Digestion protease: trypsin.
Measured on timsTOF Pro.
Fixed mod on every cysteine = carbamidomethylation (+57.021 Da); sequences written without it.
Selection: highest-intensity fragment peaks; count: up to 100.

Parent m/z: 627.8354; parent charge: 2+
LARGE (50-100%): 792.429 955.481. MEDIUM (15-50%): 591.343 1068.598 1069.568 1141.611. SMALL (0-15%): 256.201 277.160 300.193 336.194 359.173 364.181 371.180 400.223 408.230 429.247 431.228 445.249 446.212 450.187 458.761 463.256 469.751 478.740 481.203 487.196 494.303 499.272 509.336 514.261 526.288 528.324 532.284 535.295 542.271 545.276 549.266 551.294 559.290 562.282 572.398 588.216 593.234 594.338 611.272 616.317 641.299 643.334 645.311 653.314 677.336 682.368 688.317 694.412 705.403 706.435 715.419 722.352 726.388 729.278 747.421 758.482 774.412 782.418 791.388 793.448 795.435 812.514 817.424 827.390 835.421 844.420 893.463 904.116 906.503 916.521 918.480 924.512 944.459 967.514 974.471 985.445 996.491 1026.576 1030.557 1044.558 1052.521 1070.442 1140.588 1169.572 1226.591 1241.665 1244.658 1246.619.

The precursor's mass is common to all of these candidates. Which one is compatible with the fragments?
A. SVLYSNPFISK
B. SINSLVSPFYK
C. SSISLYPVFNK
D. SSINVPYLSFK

A = SVLYSNPFISK.

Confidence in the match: confident, 98%
Identified fragments: 300.193: b3; 359.173: int NPF; 445.249: b4-H2O; 463.256: b4; 494.303: y4; 532.284: b5-H2O; 591.343: y5; 705.403: y6; 774.412: y7-H2O; 792.429: y7; 955.481: y8